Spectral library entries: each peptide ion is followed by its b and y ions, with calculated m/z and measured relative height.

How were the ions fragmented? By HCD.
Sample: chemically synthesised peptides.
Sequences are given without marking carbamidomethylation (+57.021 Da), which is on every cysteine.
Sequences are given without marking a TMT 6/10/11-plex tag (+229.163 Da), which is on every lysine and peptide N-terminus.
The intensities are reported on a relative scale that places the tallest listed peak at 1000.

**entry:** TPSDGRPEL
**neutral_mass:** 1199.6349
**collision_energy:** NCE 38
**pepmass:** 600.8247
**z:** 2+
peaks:
132.102: 10 "y_1"
261.145: 30 "y_2"
331.218: 740 "b_1"
358.197: 280 "y_3"
422.230: 460 "b_6++"
435.719: 20 "y_8++"
470.756: 20 "b_7++"
514.298: 20 "y_4"
515.303: 100 "b_3"
535.277: 200 "b_8++"
571.320: 1000 "y_5"
630.330: 630 "b_4"
686.347: 100 "y_6"
687.351: 140 "b_5"
773.379: 50 "y_7"
843.452: 20 "b_6"
870.432: 520 "y_8"

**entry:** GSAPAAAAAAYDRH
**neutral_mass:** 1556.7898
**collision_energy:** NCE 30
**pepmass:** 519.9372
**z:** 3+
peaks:
156.077: 93 "y_1"
295.638: 58 "y_4++"
312.178: 151 "y_2"
331.156: 163 "y_5++"
366.675: 198 "y_6++"
374.224: 23 "b_2"
402.193: 198 "y_7++"
427.205: 128 "y_3"
437.712: 81 "y_8++"
445.261: 453 "b_3"
473.230: 47 "y_9++"
542.314: 12 "b_4"
557.275: 23 "y_11++"
590.268: 523 "y_4"
613.351: 1000 "b_5"
661.305: 779 "y_5"
684.388: 907 "b_6"
701.867: 105 "b_13++"
732.342: 872 "y_6"
755.425: 396 "b_7"
803.379: 558 "y_7"
826.462: 128 "b_8"
874.417: 244 "y_8"
897.499: 35 "b_9"
945.454: 81 "y_9"
968.536: 23 "b_10"
1016.491: 35 "y_10"

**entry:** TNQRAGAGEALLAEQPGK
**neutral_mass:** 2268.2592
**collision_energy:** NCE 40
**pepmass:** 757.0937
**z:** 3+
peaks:
265.679: 80 "y_3++"
331.218: 50 "b_1"
376.276: 340 "y_1"
429.243: 20 "b_6++"
433.297: 330 "y_2"
445.261: 30 "b_2"
464.762: 20 "b_7++"
493.272: 40 "b_8++"
530.350: 1000 "y_3"
557.794: 550 "b_9++"
573.319: 40 "b_3"
593.312: 520 "b_10++"
649.854: 480 "b_11++"
658.409: 70 "y_4"
706.396: 270 "b_12++"
706.901: 170 "y_12++"
729.421: 40 "b_4"
735.412: 30 "y_13++"
741.915: 120 "b_13++"
787.451: 90 "y_5"
806.436: 90 "b_14++"
857.479: 20 "b_6"
858.488: 100 "y_6"
870.466: 30 "b_15++"
971.572: 40 "y_7"
1114.580: 130 "b_9"
1185.617: 100 "b_10"
1298.701: 70 "b_11"
1611.865: 30 "b_14"

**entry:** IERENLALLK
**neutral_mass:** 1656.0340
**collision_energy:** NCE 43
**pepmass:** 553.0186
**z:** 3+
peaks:
245.184: 20 "y_2++"
314.703: 170 "b_3++"
343.254: 230 "b_1"
376.276: 1000 "y_1"
379.224: 90 "b_4++"
436.245: 250 "b_5++"
472.297: 270 "b_2"
489.360: 870 "y_2"
492.787: 240 "b_6++"
528.306: 470 "b_7++"
584.848: 340 "b_8++"
593.379: 180 "y_8++"
602.444: 440 "y_3"
628.398: 40 "b_3"
657.901: 50 "y_9++"
673.481: 360 "y_4"
757.441: 40 "b_4"
786.565: 50 "y_5"
871.484: 80 "b_5"
984.568: 60 "b_6"
1029.651: 50 "y_7"
1055.605: 110 "b_7"
1168.689: 80 "b_8"

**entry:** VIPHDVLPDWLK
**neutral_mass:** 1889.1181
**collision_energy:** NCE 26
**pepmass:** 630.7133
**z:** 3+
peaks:
338.721: 40 "b_4++"
376.276: 110 "y_1"
395.737: 20 "y_4++"
396.234: 480 "b_5++"
442.323: 40 "b_2"
444.263: 380 "y_5++"
445.768: 1000 "b_6++"
489.360: 80 "y_2"
500.805: 100 "y_6++"
502.311: 790 "b_7++"
550.837: 20 "b_8++"
608.350: 110 "b_9++"
675.439: 130 "y_3"
676.434: 40 "b_4"
701.390: 50 "b_10++"
757.932: 30 "b_11++"
790.466: 50 "y_4"
791.461: 30 "b_5"
887.519: 870 "y_5"
890.530: 60 "b_6"
1000.603: 90 "y_6"
1003.614: 170 "b_7"
1099.671: 20 "y_7"
1214.698: 20 "y_8"

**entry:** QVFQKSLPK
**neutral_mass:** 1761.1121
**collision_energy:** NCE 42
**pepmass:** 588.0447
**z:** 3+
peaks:
120.081: 40 "immonium F"
358.229: 530 "b_1"
376.276: 350 "y_1"
457.297: 280 "b_2"
473.328: 1000 "y_2"
515.855: 50 "y_5++"
545.345: 110 "b_5++"
579.884: 90 "y_6++"
586.413: 90 "y_3"
588.861: 250 "b_6++"
604.366: 160 "b_3"
645.403: 130 "b_7++"
653.418: 140 "y_7++"
673.445: 160 "y_4"
702.953: 130 "y_8++"
732.424: 110 "b_4"
1030.703: 20 "y_5"
1176.714: 20 "b_6"
1305.829: 20 "y_7"

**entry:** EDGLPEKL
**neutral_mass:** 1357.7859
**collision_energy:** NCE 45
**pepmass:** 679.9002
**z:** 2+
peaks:
474.240: 450 "b_2"
489.360: 280 "y_2"
531.261: 1000 "b_3"
618.402: 60 "y_3"
644.345: 400 "b_4"
715.455: 480 "y_4"
741.398: 30 "b_5"
828.539: 20 "y_5"
870.441: 60 "b_6"
885.561: 30 "y_6"

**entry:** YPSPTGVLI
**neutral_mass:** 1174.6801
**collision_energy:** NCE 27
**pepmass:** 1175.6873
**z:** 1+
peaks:
393.234: 600 "b_1"
490.286: 60 "b_2"
577.318: 400 "b_3"
599.376: 300 "y_6"
686.408: 20 "y_7"
775.419: 140 "b_5"
783.461: 1000 "y_8"
832.440: 140 "b_6"
931.509: 560 "b_7"
1044.593: 460 "b_8"

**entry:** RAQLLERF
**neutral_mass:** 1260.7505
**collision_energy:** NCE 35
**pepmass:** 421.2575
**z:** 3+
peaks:
166.086: 380 "y_1"
193.639: 230 "b_1++"
226.119: 50 "y_3++"
229.158: 40 "b_2++"
282.661: 60 "y_4++"
293.187: 190 "b_3++"
322.187: 380 "y_2"
349.729: 300 "b_4++"
406.271: 580 "b_5++"
451.230: 630 "y_3"
457.308: 630 "b_2"
470.793: 860 "b_6++"
564.314: 1000 "y_4"
585.367: 40 "b_3"
677.398: 350 "y_5"
698.451: 90 "b_4"
805.457: 50 "y_6"
811.535: 40 "b_5"
876.494: 90 "y_7"